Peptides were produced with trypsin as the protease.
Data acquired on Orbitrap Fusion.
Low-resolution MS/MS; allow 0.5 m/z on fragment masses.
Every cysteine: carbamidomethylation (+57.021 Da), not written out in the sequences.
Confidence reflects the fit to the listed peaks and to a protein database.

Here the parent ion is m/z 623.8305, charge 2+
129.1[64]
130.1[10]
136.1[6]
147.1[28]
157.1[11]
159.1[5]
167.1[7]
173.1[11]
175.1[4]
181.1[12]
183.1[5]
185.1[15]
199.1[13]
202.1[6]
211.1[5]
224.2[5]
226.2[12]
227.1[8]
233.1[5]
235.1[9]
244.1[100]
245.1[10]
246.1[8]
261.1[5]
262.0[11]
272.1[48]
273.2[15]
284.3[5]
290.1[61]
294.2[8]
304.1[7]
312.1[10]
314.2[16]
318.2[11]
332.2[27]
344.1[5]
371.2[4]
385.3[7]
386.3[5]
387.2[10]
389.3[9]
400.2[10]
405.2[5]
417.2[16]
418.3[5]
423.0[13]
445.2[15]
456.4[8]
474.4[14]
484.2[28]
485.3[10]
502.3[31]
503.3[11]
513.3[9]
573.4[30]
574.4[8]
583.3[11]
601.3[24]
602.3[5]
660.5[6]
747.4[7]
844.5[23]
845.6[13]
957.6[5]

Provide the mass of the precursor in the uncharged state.
1245.646 Da, from (m/z − 1.00728) × 2.

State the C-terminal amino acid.
Lysine, K.

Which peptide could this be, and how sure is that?
  ECLPSFLGVPK (firm, 99%)

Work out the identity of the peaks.
y1-H2O at 129.1 | y1 at 147.1 | y2-H2O at 226.2 | y2 at 244.1 | a2 at 262.0 | b2-H2O at 272.1 | b2 at 290.1 | b3-H2O at 385.3 | y4 at 400.2 | y8++ at 423.0 | y5 at 513.3 | y6 at 660.5 | y7 at 747.4 | y8 at 844.5 | y8 M+1 at 845.6 | y9 at 957.6

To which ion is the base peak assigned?
The annotation at m/z 244.1 is y2, which stands for the last 2 residues (PK), charge 1+.

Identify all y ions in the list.
y1, y2, y4, y5, y6, y7, y8 and y9.